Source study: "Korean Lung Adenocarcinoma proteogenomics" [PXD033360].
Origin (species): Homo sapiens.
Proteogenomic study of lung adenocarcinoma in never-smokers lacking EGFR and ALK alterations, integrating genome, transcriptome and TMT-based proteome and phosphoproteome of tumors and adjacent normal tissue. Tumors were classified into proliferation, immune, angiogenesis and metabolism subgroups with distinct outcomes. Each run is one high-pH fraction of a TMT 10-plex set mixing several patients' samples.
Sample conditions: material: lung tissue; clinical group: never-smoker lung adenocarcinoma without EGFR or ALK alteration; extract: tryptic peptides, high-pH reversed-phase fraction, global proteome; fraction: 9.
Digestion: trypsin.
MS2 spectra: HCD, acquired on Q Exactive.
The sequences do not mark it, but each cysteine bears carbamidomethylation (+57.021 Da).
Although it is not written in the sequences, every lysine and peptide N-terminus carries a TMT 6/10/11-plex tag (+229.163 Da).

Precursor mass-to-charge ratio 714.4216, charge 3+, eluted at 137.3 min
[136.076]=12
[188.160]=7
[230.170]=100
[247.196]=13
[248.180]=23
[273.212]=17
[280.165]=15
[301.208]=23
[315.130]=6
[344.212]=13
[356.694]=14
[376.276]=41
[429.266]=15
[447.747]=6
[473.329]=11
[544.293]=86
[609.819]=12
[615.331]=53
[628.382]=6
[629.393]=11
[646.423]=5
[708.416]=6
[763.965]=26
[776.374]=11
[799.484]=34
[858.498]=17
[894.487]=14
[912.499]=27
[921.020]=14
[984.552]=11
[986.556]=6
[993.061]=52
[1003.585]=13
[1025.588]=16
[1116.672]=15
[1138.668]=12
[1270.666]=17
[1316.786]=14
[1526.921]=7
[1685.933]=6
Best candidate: AQDAPLSLLQTQGGRK
Probability correct: 99%
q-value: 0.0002; Protein match: Nestin (NES, P48681); Residues: 407-422
Fragment matches: cleaved tag = 230.170, a1 = 273.212, b1 = 301.208, int QDA = 315.130, y1 = 376.276, b2 = 429.266, b3 = 544.293, b4 = 615.331, y4-NH3 = 629.393, y4 = 646.423, precursor-H2O+++ = 708.416, y12++ = 763.965, y13++ = 799.484, y6-NH3 = 858.498, b7-H2O = 894.487, b7 = 912.499, y15++ = 921.020, y7-NH3 = 986.556, y7 = 1003.585, b8 = 1025.588, y8 = 1116.672, b9 = 1138.668, y10 = 1316.786, y12 = 1526.921